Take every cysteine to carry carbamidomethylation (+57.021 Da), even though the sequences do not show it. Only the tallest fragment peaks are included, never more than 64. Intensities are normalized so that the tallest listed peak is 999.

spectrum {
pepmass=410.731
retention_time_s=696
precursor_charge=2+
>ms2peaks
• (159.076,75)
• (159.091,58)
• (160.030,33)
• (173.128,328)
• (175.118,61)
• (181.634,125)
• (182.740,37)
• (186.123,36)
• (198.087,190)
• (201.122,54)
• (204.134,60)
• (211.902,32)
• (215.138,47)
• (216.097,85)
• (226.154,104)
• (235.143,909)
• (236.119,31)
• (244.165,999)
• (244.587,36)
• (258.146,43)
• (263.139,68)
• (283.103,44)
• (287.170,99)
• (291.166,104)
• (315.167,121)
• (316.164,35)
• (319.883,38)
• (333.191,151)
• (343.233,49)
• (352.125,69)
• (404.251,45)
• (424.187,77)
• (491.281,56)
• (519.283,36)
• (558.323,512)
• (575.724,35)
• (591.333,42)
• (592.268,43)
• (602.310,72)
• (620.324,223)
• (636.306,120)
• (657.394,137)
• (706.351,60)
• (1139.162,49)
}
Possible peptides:
1) YVGSAVPK: 95%
Elemental formula: C38H61N9O11
Matched intensity: 58%
Bond coverage: 4 of 7
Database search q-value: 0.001
Protein match: Ribosomal RNA-processing protein 14 (RRP14, P36080)
Location: 408-415
Taxon: Saccharomyces cerevisiae
Observed mass: 819.447 Da
Order taken from the database: G3-A5, P7-K8
Peak assignments: 244.165 [y2], 235.143 [a2], 558.323 [y6], 198.087 [int GSA-H2O], 657.394 [y7], 315.167 [int VGSA], 226.154 [y2-H2O], 216.097 [int GSA], 159.076 [int SA], 263.139 [b2], 343.233 [y3], 258.146 [int SAV]

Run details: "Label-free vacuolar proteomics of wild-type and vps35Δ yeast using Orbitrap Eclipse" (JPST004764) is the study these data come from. The biological source of the sample is Saccharomyces cerevisiae. The study asks which proteins, especially retromer cargoes, accumulate in the vacuole when the retromer subunit Vps35 is missing. Vacuoles were isolated from wild-type and vps35 deletion budding yeast grown to stationary phase and compared by label-free proteomics. Sample details: strain: BY4741; material: isolated vacuoles; genotype: vps35 deletion; time: stationary phase. Proteolysis was carried out with trypsin. These are HCD spectra acquired on Orbitrap Eclipse.